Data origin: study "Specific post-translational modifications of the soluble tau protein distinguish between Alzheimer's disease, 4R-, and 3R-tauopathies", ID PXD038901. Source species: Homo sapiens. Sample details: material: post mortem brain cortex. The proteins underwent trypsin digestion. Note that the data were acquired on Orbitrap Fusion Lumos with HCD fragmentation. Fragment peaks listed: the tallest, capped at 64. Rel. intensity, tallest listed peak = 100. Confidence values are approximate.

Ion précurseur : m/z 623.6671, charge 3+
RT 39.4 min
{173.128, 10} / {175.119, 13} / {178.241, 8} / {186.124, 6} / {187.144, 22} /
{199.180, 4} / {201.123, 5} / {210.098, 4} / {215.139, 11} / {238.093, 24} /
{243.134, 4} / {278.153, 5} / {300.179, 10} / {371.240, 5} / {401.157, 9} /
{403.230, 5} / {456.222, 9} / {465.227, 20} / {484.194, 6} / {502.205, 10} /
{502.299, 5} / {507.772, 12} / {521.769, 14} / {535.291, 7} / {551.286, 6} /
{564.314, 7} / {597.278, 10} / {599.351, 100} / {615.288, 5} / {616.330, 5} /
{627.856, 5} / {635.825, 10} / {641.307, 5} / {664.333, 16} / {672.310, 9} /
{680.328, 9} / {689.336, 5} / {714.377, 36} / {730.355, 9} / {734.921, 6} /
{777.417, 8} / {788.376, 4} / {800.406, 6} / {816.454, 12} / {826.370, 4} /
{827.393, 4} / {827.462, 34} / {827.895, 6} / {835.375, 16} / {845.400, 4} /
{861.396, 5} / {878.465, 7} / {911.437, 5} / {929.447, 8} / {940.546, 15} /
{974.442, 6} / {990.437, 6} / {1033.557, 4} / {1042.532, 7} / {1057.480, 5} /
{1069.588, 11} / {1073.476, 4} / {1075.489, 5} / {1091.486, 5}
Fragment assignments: y5 at 599.351; y6 at 714.377; y7 at 827.462; b2 at 238.093; int(TI-CO) at 187.144; b8++ at 465.227; y8 at 940.546; b9++ at 521.769; y1 at 175.119; y14++ at 816.454; int(TI) at 215.139; y9 at 1069.588; b4 at 502.205; y5++ at 300.179; b11++ at 635.825; b5-H2O at 597.278; b8-H2O++ at 456.222; b3 at 401.157; b6 at 672.310; b8 at 929.447; b9 at 1042.532; int(GK) at 186.124; y13++ at 734.921; b7 at 800.406; b4-H2O at 484.194; b5 at 615.288; y4 at 502.299; y11++ at 627.856; y3 at 403.230; b8-H2O at 911.437; a2 at 210.098; int(EI) at 243.134
Possible sequences:
1. [Carbamyl]-GHYTIGKEIIDPVLDR (very likely, 85%)
PTMs: carbamylation on the N-terminus | Chemical formula: C83H133N23O26 | Calculated monoisotopic mass: 1867.9792 Da | Precursor mass error: +0.1 ppm | Explained intensity: 68% | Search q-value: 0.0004 | Protein match: Tubulin alpha-4A chain (TUBA4A, P68366) | Position in protein: 106-121 | Organism: Homo sapiens | Stretches of unproven order: G1-H2, L14-D15